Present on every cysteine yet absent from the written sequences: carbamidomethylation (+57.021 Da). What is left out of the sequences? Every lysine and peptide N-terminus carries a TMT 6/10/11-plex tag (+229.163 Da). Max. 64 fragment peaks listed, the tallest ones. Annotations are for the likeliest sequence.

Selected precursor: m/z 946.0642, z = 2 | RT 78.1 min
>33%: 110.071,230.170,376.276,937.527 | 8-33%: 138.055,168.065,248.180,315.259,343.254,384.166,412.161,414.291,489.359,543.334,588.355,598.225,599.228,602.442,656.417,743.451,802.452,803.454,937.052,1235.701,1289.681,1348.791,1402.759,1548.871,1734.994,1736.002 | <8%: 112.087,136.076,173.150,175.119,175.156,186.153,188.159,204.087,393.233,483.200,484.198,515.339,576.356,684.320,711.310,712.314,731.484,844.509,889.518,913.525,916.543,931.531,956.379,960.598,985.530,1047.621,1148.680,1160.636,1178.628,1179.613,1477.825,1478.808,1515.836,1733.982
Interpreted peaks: whole tag 230.17, a1 315.26, b1 343.25, y1 376.28, b2 414.29, y2 489.36, a3 515.34, b3 543.33, y3 602.44, b4 656.42, y4 731.48, b5 743.45, b6 844.51, b7-H2O 913.53, b7 931.53, precursor-H2O 2+ 937.05, y6 960.60, y7 1047.62, y8 1148.68, b9 1160.64, y9 1235.70, b10 1289.68, y10 1348.79, b11 1402.76, y11 1477.83, b12 1515.84, y12 1548.87
First choice: IAELSTSTQEIIK (almost certain)
Mods: only the fixed ones
Chemical formula: C78[13C]8H149N17[15N]2O27
Monoisotopic mass: 1890.1079 Da
Mass error: +3.1 ppm
Cleavages seen: 11 of 12
Taxon: Canis lupus
Order not fixed by the main ion series: T8-Q9

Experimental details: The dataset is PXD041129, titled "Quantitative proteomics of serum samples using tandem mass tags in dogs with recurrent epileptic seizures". Sample source (organism): Canis lupus. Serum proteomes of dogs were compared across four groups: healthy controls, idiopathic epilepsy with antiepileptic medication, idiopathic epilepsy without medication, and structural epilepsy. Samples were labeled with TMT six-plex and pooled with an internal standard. Sample details: material: serum. The peptides result from digestion with trypsin. Analysis was carried out on Q Exactive.